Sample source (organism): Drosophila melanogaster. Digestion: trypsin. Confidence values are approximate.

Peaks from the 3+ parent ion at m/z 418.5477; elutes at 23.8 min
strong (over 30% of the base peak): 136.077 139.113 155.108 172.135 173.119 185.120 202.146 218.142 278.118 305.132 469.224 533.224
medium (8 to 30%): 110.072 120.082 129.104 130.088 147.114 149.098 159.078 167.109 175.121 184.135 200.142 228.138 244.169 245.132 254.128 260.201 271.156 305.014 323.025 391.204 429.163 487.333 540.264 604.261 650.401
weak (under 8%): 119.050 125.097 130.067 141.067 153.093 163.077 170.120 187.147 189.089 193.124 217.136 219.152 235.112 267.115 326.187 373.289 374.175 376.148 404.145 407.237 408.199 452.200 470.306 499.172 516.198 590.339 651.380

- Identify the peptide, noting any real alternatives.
  NRM(ox)DAYNIIK
Confidence in the match: confident, 99%

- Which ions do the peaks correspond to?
  y1-H2O at 129.104 | y1-NH3 at 130.088 | Imm-Y at 136.077 | y1 at 147.114 | y3++ at 187.147 | y4++ at 244.169 | b2-NH3 at 254.128 | y2 at 260.201 | b4++ at 267.115 | b2 at 271.156 | y3 at 373.289 | int(YNI) at 391.204 | b4-CH4SO at 469.224 | y4-NH3 at 470.306 | y4 at 487.333 | b4-NH3 at 516.198 | b4 at 533.224 | b5-CH4SO at 540.264 | b5 at 604.261 | y5 at 650.401